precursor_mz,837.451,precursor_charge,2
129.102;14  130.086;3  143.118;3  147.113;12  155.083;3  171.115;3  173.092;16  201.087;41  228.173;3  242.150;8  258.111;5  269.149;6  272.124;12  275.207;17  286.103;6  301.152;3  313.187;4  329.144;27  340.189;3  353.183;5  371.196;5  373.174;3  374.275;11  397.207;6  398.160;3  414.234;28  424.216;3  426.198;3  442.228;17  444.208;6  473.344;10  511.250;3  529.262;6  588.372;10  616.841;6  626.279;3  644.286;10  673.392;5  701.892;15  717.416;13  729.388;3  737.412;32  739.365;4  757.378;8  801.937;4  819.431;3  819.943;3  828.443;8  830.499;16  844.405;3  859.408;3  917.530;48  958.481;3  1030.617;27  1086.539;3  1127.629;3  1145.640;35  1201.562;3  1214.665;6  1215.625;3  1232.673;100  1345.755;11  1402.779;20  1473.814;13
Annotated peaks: 147.113 is y1+ +K, 275.207 is y2+ +K, 374.275 is y3+ +V, 473.344 is y4+ +V, 588.372 is y5+ +D, 717.416 is y6+ +E, 830.499 is y7+ +L, 917.530 is y8+ +S, 1030.617 is y9+ +L, 1145.640 is y10+ +D, 1232.673 is y11+ +S, 616.841 is y11++, 1345.755 is y12+ +L, 1402.779 is y13+ +G, 701.892 is y13++, 1473.814 is y14+ +A, 737.412 is y14++, 801.937 is y15++ +E, 201.087 is b2+ +AE, 272.124 is b3+ +A, 329.144 is b4+ +G, 442.228 is b5+ +L, 529.262 is b6+ +S, 644.286 is b7+ +D, 757.378 is b8+ +L, 844.405 is b9+ +S, 1086.539 is b11+ +LE, 1201.562 is b12+ +D, 129.102 is y1-H2O+, 130.086 is y1-NH3+, 1127.629 is y10-H2O+, 1214.665 is y11-H2O+, 424.216 is b5-H2O+, 511.250 is b6-H2O+, 626.279 is b7-H2O+, 739.365 is b8-H2O+, 173.092 is a2+, 301.152 is a4+, 414.234 is a5+, 828.443 is parent-H2O++, 228.173 is int(VK), 242.150 is int(AGL), 258.111 is int(EAG), 373.174 is int(GLSD)
Suggested sequence: AEAGLSDLSLEDVVKK
ID confidence: confident
Molecular formula: C72H124N18O27
Share of listed intensity explained: 89%
Bonds covered: 15 of 15
Precursor neutral mass: 1672.887 Da
Specificity: one end was not made by the enzyme

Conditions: Protease for the digest: trypsin. Run on Orbitrap Exploris 480, fragmented with HCD.